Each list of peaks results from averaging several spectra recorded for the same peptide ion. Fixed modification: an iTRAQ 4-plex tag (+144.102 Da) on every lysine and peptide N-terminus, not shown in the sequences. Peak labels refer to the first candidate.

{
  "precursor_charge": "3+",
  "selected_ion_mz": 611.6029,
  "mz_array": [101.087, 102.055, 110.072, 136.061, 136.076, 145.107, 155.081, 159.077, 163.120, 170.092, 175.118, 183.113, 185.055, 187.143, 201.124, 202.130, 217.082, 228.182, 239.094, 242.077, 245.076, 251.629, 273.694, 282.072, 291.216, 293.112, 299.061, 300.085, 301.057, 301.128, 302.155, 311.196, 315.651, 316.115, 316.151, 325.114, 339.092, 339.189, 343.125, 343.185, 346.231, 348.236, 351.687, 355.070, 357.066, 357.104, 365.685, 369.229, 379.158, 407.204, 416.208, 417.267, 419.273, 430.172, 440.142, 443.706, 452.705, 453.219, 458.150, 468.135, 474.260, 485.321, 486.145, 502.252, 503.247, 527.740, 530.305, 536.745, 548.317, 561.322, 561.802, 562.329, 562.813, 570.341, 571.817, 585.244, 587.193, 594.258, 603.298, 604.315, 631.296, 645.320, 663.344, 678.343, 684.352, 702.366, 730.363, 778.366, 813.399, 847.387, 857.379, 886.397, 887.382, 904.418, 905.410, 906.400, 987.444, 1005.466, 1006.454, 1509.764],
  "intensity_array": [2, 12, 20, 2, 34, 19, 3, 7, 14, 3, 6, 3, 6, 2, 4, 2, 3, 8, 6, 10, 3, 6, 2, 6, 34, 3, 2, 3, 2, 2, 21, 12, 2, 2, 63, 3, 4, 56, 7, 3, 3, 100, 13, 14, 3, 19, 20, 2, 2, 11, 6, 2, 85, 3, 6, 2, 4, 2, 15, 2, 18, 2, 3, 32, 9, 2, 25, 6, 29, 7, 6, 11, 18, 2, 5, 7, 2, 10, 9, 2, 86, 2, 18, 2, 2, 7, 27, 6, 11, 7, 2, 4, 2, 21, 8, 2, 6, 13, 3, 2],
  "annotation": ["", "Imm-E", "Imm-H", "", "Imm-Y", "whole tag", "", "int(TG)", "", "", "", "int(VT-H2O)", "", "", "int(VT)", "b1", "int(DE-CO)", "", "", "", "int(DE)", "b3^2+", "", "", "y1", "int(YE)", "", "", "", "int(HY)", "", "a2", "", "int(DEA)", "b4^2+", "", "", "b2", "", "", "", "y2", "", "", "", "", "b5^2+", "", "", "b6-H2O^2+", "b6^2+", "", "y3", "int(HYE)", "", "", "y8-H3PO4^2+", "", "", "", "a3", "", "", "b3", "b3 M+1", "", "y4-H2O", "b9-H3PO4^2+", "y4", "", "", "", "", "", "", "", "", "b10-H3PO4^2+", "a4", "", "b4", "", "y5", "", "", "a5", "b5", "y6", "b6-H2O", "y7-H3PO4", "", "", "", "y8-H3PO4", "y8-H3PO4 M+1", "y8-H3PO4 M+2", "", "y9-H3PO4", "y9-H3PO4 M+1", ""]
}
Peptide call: GHYEVTGS[Phospho]DDEAGK
How sure: 98%
Elemental formula: C68[13C]6H114N19[15N]2O31P; Cleavages seen: 12 of 13; Residues the ladder does not order: G7-S8

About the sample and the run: Organism(s): Mus musculus. The experiment used HCD for fragmentation.